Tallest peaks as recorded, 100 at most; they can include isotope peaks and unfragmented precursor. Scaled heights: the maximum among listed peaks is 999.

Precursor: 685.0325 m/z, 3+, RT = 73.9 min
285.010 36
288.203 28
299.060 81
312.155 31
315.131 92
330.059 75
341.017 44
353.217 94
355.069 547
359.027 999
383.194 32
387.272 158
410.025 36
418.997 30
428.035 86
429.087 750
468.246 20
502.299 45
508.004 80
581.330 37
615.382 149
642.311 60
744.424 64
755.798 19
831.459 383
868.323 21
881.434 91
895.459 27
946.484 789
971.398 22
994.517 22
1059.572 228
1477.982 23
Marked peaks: y2 (288.203), y3 (387.272), y4 (502.299), y5 (615.382), y6 (744.424), y7 (831.459), y8 (946.484), y9 (1059.572), b3 (315.131), b6 (642.311), b9 (881.434), b10 (994.517), int DVP (312.155), int PAAL (353.217), int DVPA (383.194), int PAALID (581.330)
Peptide: ANEIDVPAALIDSEIDVLR
ID confidence: 99%
Other candidates: none found
PTMs: none; Chemical formula: C89H149N23O32; Calculated mass: 2052.0739 Da; Precursor mass error: +0.9 ppm; Explained intensity: 44%; Precursor neutral mass: 2052.076 Da; Order taken from the database: A1-E3, I4-V6, P7-A9, L18-R19

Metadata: The proteins underwent trypsin digestion.